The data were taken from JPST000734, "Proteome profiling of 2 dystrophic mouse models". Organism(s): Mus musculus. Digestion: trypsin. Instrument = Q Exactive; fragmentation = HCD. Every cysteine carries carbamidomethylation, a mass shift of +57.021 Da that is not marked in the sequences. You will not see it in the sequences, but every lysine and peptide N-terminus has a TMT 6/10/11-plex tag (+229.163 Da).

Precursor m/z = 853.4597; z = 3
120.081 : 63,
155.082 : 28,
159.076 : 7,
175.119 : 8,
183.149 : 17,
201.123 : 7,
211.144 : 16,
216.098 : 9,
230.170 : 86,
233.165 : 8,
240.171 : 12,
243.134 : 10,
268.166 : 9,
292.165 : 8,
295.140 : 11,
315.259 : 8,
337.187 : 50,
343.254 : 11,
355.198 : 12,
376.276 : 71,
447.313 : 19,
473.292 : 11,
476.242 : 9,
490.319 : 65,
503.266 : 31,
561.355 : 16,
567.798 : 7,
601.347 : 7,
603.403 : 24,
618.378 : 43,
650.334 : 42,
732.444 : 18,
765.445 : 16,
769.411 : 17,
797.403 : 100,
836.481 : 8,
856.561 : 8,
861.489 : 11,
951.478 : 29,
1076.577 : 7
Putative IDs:
  SADFFPGLSAFLSQEEINK - 0.99
Calculated monoisotopic mass: 2557.3470 Da; Precursor error: +4.0 ppm; Share of listed intensity explained: 70%; Bonds covered: 10 of 18; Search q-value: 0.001; Species: Mus musculus
Peak annotations: [(120.081, "imm. F"), (155.082, "internal-PG"), (159.076, "internal-SA"), (201.123, "internal-LS"), (216.098, "internal-SQ"), (230.170, "whole tag"), (243.134, "internal-EI"), (268.166, "internal-PGL"), (355.198, "internal-PGLS"), (376.276, "y1"), (473.292, "y2-NH3"), (490.319, "y2"), (503.266, "b3"), (603.403, "y3"), (650.334, "b4"), (732.444, "y4"), (769.411, "a5"), (797.403, "b5"), (861.489, "y5"), (951.478, "b7"), (1076.577, "y7")]